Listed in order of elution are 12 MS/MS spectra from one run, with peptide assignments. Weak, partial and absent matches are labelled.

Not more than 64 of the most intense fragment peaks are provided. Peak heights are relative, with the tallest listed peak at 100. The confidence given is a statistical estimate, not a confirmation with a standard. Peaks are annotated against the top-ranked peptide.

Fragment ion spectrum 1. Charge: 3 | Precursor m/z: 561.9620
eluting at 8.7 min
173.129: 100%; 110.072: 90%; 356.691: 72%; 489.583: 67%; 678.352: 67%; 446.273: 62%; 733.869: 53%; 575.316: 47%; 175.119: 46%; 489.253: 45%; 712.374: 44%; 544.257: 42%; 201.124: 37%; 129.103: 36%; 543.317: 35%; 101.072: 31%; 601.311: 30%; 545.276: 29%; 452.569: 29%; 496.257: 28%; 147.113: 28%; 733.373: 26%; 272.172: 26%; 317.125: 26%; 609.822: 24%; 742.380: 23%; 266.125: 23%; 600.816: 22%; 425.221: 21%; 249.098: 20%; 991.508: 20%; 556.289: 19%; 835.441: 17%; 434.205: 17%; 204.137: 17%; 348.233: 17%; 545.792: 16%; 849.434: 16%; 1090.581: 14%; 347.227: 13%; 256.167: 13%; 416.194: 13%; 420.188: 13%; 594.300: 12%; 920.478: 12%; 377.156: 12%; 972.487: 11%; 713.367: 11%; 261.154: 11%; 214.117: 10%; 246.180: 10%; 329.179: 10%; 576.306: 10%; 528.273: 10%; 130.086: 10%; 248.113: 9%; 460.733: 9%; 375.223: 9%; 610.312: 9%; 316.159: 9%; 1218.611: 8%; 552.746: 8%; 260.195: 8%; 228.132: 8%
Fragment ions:
imm. Q: 101.072
imm. H: 110.072
a2: 173.129
y1: 175.119
b2: 201.124
internal VQ: 228.132
internal QH: 266.125
b3: 329.179
y6++: 356.691
y7++: 425.221
y4: 446.273
y12+++: 452.569
y9++: 496.257
y10++: 545.792
p-NH3+++: 556.289
y5: 575.316
b5: 594.300
y11-H2O++: 600.816
y11-NH3++: 601.311
y11++: 609.822
y12++: 678.352
y6: 712.374
y13-H2O++: 733.373
y13-NH3++: 733.869
y13++: 742.380
b8: 835.441
y7: 849.434
y8: 920.478
y9: 991.508
y10: 1090.581
Best hit: TVQHQVAAHHEATVR
ID confidence: high
Next best: none

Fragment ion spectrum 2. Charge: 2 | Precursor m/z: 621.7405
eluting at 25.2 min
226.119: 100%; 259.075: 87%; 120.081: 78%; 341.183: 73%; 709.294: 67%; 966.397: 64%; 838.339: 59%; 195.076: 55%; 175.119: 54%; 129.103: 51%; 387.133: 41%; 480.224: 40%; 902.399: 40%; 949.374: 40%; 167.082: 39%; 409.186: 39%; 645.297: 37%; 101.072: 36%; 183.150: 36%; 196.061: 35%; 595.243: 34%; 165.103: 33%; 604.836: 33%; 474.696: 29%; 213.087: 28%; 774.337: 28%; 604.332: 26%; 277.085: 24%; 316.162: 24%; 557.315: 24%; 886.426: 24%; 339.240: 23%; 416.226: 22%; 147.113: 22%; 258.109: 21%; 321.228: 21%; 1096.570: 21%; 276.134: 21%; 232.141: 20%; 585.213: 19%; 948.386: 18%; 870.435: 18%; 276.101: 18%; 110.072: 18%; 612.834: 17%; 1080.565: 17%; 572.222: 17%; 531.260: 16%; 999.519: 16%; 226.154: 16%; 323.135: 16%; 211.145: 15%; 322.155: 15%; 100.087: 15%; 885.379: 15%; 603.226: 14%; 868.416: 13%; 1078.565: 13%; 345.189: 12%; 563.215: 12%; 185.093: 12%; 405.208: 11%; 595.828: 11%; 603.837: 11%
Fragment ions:
imm. Q: 101.072
y1: 175.119
b2-CH4SO: 213.087
b2-H2O: 259.075
b2: 277.085
y2: 322.155
y3-CH4SO: 345.189
b3-H2O: 387.133
y3: 409.186
y4-CH4SO: 416.226
y8-H2O++: 474.696
y4: 480.224
y6-CH4SO: 645.297
y6: 709.294
y7-CH4SO: 774.337
y7: 838.339
y8-CH4SO: 902.399
y8-H2O: 948.386
y8-NH3: 949.374
y8: 966.397
Best hit: EM(+15.99)QENDASM(+15.99)R
ID confidence: high
Next best: none

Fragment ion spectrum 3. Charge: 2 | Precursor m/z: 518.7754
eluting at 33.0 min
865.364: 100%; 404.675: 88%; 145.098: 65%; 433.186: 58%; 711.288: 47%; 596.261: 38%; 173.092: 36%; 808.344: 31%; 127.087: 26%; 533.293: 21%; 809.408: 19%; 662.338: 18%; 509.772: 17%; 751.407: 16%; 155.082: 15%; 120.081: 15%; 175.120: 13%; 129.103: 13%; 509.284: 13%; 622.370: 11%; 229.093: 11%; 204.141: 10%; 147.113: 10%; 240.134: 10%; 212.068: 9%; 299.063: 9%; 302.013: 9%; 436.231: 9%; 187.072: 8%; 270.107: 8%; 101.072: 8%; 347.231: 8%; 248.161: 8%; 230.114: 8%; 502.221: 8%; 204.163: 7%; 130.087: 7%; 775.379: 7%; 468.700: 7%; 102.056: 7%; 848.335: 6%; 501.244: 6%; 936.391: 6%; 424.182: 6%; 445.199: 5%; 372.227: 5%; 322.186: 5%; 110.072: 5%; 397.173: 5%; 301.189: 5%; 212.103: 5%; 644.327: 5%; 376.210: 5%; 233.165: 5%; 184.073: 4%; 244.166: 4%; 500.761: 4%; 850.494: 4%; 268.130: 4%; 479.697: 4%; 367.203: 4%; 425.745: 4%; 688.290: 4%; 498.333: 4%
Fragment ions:
a1: 102.056
imm. H: 110.072
y1-H2O: 129.103
y1-NH3: 130.087
y1: 147.113
b2: 187.072
y2: 244.166
b3-H2O: 268.130
y3: 301.189
y7-H2O++: 367.203
y4: 372.227
y7++: 376.210
b4-H2O: 397.173
y8++: 425.745
y5: 509.284
p-H2O++: 509.772
y6: 622.370
y7: 751.407
b8-H2O: 775.379
y8: 850.494
Best hit: EGVELHAGPK
ID confidence: fairly high
Next best: none
Looks chimeric with: TAGPDC(+57.02)NFR/2 at m/z 519.23, with b2 173.092, y1 175.120, b3 230.114, y2 322.186, y3 436.231, y4 596.261, y5 711.288, y6 808.344, y7 865.364

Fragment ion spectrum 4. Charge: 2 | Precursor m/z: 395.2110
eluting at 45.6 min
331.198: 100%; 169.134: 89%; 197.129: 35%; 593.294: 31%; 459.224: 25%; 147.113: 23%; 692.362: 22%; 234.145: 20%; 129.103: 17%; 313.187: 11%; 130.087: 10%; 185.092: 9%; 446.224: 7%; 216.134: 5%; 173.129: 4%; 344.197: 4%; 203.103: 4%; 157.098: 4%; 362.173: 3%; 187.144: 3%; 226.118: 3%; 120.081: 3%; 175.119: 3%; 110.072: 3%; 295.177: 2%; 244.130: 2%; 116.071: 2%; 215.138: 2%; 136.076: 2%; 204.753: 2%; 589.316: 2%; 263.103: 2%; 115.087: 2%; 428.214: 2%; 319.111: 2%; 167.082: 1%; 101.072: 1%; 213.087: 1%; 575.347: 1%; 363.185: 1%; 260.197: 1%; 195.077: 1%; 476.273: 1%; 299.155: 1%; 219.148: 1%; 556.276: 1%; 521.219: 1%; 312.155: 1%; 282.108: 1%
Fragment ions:
imm. F: 120.081
y1-H2O: 129.103
y1-NH3: 130.087
y1: 147.113
internal PS-CO: 157.098
internal PS-H2O: 167.082
a2: 169.134
internal PS: 185.092
b2: 197.129
internal DP: 213.087
y2-H2O: 216.134
y2: 234.145
internal FD: 263.103
y3-H2O: 313.187
y3: 331.198
b3: 344.197
internal VFD: 362.173
y4-H2O: 428.214
y4: 446.224
b4: 459.224
b5: 556.276
y5: 593.294
y6: 692.362
Best hit: PVFDPSK
ID confidence: fairly high
Next best: none

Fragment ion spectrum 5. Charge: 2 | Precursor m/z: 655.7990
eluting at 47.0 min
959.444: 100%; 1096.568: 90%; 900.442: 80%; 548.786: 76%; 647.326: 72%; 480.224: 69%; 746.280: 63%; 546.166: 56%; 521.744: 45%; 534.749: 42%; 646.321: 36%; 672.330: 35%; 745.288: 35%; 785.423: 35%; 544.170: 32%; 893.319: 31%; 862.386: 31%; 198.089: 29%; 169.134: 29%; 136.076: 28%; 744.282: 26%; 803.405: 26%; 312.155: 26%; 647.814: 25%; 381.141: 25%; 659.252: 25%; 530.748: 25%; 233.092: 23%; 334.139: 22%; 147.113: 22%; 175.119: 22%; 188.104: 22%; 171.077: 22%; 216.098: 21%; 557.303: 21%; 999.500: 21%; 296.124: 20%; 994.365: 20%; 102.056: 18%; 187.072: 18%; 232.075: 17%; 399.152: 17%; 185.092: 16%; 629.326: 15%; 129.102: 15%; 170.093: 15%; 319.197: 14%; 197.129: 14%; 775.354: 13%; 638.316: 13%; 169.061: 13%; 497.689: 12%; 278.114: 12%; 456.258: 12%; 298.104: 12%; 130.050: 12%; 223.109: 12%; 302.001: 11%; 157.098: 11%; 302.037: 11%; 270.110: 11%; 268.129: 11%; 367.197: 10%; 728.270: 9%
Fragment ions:
imm. E: 102.056
imm. Y: 136.076
y1: 175.119
a2: 223.109
b2-H2O: 233.092
b3-H2O: 334.139
y9++: 480.224
y10-H2O++: 521.744
y10++: 530.748
y6: 646.321
y7: 775.354
y8: 862.386
y9: 959.444
Best hit: YSTPSEGEVGER
ID confidence: high
Next best: none

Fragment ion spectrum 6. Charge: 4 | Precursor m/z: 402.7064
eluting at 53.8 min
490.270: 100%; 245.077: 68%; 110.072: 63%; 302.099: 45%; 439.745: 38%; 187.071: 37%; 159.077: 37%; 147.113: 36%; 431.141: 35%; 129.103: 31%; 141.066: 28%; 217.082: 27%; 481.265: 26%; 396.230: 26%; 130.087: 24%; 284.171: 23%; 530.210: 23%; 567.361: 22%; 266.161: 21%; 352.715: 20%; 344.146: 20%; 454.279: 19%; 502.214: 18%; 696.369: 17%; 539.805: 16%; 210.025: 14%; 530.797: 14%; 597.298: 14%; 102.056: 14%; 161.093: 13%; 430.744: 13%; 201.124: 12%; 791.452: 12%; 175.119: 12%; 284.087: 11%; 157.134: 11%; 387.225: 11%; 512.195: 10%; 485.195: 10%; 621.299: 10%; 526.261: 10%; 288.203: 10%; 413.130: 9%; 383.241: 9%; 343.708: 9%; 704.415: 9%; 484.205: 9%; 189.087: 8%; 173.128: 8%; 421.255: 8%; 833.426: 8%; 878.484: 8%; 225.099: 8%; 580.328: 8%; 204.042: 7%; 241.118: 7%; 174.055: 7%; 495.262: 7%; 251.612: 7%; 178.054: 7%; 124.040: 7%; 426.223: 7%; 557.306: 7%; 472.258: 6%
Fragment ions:
imm. E: 102.056
imm. H: 110.072
y1-H2O: 129.103
y1-NH3: 130.087
y1: 147.113
a2: 159.077
internal TS-CO: 161.093
internal VT-CO: 173.128
b2: 187.071
internal TS: 189.087
internal VT: 201.124
internal ED-CO: 217.082
internal SH: 225.099
internal ED: 245.077
y2-H2O: 266.161
b3-H2O: 284.087
y2: 284.171
b3: 302.099
internal DEV: 344.146
y6++: 352.715
y3: 383.241
y7-H2O++: 387.225
y7++: 396.230
b4-H2O: 413.130
internal HLAV: 421.255
y8-H2O++: 430.744
b4: 431.141
y8++: 439.745
y4: 454.279
y9-H2O++: 481.265
y9++: 490.270
a5: 502.214
b5-H2O: 512.195
b5: 530.210
y10-H2O++: 530.797
y10++: 539.805
y5: 567.361
y11-H2O++: 580.328
y6: 704.415
y7: 791.452
y8: 878.484
Best hit: GEDEVVTSSHLAVHK
ID confidence: high
Next best: none

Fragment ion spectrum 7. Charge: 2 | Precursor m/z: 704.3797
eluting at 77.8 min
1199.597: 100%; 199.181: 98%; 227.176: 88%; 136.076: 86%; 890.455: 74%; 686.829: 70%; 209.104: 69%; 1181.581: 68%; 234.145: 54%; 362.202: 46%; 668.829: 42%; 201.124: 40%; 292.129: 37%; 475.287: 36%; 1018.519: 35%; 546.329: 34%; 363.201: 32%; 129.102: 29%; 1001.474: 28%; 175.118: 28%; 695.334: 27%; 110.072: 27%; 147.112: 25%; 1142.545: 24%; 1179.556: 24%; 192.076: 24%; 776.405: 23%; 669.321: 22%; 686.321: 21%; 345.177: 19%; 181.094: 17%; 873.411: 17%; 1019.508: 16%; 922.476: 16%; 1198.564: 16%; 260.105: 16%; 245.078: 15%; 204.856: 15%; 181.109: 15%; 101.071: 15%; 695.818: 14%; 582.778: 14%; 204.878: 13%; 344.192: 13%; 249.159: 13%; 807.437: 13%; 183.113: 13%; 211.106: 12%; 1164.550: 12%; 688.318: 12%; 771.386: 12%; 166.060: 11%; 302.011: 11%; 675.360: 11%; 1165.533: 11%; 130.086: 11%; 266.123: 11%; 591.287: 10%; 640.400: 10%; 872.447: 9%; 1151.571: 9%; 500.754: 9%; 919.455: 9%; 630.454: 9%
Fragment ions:
imm. Q: 101.071
y1-H2O: 129.102
y1-NH3: 130.086
imm. Y: 136.076
y1: 147.112
a2: 199.181
b2: 227.176
y2: 234.145
internal YQ: 292.129
y3-H2O: 344.192
y3-NH3: 345.177
y3: 362.202
y4: 475.287
y9-H2O++: 500.754
y5: 546.329
y10-NH3++: 582.778
y10++: 591.287
y6: 675.360
y7: 776.405
y8-H2O: 872.447
y8: 890.455
y9-NH3: 1001.474
y9: 1018.519
y10-NH3: 1164.550
y10: 1181.581
Best hit: ILYQNTEALQSK
ID confidence: high
Next best: none

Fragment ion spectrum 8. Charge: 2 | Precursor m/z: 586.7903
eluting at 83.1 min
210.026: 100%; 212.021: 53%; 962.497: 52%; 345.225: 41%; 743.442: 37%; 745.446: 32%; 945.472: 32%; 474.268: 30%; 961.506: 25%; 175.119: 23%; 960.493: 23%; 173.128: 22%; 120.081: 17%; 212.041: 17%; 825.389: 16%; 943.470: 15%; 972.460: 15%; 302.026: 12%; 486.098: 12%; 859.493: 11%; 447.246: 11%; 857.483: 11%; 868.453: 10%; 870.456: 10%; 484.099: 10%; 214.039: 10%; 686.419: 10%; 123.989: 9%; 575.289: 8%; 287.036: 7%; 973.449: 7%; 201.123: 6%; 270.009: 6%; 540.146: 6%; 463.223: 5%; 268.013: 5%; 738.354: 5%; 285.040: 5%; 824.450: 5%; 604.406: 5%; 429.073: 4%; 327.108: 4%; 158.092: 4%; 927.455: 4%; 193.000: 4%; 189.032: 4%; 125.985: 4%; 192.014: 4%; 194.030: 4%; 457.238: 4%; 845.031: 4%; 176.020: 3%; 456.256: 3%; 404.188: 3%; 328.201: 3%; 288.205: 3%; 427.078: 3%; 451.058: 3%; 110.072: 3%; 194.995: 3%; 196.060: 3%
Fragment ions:
imm. F: 120.081
y1-NH3: 158.092
a2: 173.128
y1: 175.119
b2: 201.123
y6: 738.354
y7: 825.389
y8: 972.460
Best hit: VTFSMDAFVR
ID confidence: fairly high
Next best: none

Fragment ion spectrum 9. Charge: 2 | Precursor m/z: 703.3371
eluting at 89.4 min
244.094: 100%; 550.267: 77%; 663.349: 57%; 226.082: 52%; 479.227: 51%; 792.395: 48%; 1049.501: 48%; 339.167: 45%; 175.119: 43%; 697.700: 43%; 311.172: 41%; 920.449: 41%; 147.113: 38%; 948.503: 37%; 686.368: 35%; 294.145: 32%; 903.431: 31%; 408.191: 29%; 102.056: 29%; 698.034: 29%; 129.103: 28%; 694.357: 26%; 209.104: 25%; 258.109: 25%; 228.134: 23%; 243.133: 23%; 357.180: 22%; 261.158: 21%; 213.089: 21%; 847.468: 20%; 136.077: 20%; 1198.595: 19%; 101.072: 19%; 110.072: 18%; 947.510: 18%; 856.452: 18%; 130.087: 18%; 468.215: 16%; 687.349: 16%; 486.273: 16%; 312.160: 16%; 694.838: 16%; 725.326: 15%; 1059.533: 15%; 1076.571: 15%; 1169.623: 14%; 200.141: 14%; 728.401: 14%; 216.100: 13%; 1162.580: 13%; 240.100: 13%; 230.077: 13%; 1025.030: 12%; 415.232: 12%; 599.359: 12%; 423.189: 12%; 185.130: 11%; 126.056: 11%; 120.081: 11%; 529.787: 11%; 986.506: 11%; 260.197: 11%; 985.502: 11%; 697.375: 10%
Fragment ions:
imm. Q: 101.072
a1: 102.056
y1-H2O: 129.103
y1-NH3: 130.087
y1: 147.113
internal IA: 185.130
internal NL-CO: 200.141
a2: 216.100
b2-H2O: 226.082
internal NL: 228.134
internal EQ-H2O: 240.100
internal LE: 243.133
b2: 244.094
internal EQ: 258.109
y2: 261.158
b3-H2O: 339.167
b3: 357.180
y3: 408.191
y4-CH4SO: 415.232
b4-H2O: 468.215
y4: 479.227
y5: 550.267
y6: 663.349
y7-CH4SO: 728.401
y7: 792.395
y8-CH4SO: 856.452
y8-NH3: 903.431
y8: 920.449
y9-CH4SO: 985.502
y9-CH4SO 13C: 986.506
y9: 1049.501
y10: 1162.580
Best hit: ENLEQEIAAM(+15.99)NK
ID confidence: high
Next best: none

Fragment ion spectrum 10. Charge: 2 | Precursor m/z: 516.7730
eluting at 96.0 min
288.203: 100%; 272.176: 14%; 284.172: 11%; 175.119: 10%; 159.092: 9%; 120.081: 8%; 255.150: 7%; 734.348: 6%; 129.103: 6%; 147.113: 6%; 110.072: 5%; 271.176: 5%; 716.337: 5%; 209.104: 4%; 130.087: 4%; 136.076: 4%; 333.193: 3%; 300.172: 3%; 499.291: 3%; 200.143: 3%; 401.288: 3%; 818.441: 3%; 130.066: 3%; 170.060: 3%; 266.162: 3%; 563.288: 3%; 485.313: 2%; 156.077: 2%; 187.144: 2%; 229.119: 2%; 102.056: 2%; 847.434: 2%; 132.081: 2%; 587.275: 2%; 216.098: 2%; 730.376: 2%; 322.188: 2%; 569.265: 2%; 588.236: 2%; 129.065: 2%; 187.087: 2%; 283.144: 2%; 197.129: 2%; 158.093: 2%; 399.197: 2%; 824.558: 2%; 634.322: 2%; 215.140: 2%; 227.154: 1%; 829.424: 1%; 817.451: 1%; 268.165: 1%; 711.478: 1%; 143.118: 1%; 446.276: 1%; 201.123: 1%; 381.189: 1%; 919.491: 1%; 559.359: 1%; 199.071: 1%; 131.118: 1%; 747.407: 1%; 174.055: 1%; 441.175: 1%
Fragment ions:
imm. E: 102.056
y1-H2O: 129.103
y1-NH3: 130.087
y1: 147.113
imm. W: 159.092
b2-NH3: 199.071
b2: 216.098
y2: 333.193
y3: 446.276
y4: 559.359
b5-H2O: 569.265
b5: 587.275
y6: 817.451
Best hit: TNEELLWK
ID confidence: fairly high
Next best: none

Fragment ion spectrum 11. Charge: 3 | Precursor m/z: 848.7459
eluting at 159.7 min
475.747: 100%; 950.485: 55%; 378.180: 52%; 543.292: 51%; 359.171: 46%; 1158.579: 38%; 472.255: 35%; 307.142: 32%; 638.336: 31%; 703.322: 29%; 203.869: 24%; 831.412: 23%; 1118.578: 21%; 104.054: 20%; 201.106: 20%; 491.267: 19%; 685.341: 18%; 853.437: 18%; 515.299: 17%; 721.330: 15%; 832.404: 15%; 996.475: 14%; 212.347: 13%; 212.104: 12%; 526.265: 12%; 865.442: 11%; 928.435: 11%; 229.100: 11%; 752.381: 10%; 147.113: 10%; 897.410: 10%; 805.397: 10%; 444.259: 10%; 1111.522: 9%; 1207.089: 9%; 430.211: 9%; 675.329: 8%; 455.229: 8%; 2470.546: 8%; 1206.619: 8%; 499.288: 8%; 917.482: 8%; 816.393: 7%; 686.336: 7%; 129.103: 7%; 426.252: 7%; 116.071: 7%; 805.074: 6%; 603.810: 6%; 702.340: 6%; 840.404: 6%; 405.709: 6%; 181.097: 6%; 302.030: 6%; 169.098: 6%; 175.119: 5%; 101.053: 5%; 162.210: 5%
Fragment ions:
imm. M: 104.054
y1: 175.119
a2: 201.106
b2: 229.100
y8++: 475.747
y5: 685.341
y7: 853.437
y16-NH3++: 865.442
b10: 897.410
y8: 950.485
b11: 996.475
y10: 1118.578
y23++: 1158.579
y24++: 1207.089
Best hit: MPPGAEAGSVVLDDSPAPPAPFEHR
ID confidence: fairly high
Next best: none

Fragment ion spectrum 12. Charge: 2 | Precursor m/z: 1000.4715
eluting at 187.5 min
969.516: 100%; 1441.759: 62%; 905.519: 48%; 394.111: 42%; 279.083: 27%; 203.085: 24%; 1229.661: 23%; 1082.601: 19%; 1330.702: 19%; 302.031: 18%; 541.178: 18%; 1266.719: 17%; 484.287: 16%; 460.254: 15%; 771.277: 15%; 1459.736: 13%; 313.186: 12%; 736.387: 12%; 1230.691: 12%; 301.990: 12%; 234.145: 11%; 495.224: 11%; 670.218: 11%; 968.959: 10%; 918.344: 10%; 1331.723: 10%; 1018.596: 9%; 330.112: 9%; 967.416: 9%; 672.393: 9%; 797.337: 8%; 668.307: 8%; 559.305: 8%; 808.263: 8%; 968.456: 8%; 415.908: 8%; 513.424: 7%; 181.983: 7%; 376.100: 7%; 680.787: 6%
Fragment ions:
y2: 234.145
b2: 279.083
b3-CH4SO: 330.112
b3-H2O: 376.100
b3: 394.111
y4: 484.287
b4: 541.178
b5: 670.218
b6: 771.277
y8-CH4SO: 905.519
b7: 918.344
b8-CH4SO: 967.416
y8: 969.516
y9: 1082.601
y10: 1229.661
y11-CH4SO: 1266.719
y11: 1330.702
y12-H2O: 1441.759
y12: 1459.736
Best hit: M(+15.99)MDFETFLPM(+15.99)LQHISK
ID confidence: medium
Next best: MM(+15.99)DFETFLPM(+15.99)LQHISK - very low
The doubt is over which residue is modified.

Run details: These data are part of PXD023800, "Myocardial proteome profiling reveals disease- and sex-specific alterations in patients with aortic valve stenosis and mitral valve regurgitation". Source species: Homo sapiens. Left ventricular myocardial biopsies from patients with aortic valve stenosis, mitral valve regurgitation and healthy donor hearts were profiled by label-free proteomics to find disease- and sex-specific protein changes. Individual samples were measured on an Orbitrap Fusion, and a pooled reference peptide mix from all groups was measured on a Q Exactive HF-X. Experimental condition: run type: pooled QC; method: Q Exactive HF-X, label-free data-dependent acquisition, unfractionated. The peptides come from proteins digested with trypsin. Fragmentation was carried out by HCD.